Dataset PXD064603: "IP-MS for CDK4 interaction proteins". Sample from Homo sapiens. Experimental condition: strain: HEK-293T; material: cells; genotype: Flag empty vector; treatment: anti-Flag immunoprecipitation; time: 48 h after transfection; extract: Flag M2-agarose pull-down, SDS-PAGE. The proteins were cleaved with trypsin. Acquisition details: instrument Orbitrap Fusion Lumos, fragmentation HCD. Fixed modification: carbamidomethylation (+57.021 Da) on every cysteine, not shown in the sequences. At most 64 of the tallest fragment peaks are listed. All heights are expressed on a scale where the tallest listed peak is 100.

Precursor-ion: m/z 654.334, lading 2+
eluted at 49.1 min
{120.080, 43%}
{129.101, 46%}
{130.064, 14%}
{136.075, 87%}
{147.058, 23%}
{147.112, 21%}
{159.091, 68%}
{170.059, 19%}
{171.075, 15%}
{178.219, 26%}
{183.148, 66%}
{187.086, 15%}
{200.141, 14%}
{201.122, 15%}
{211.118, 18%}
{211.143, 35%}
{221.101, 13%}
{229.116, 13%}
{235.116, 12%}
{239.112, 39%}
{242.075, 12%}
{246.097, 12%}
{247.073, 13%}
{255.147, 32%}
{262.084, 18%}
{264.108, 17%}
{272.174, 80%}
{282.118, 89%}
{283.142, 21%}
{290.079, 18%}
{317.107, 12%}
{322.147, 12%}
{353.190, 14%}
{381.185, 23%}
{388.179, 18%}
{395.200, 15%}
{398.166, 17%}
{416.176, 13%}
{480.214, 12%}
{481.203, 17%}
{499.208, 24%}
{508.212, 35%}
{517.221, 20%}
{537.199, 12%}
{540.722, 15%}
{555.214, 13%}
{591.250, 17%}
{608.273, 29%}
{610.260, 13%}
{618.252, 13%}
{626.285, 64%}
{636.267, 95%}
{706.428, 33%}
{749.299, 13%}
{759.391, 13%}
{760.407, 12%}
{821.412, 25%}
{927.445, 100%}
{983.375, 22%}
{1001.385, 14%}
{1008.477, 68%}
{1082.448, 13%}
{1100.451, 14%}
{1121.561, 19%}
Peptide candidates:
* WIDDEEFLIK (prob. 90%)
Chemical formula: C62H90N12O19; Theoretical neutral mass: 1306.6445 Da; Backbone bonds with an ion: 3 of 9; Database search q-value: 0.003; Protein: Phosphatidylinositol 4-kinase type 2-beta (PI4K2B, Q8TCG2)
Identified fragments: y(1) (147.11) | y(8) (1008.48) | y(9) (1121.56) | y(1)-H2O (129.10) | a(2) (272.17) | immonium F (120.08) | immonium W (159.09)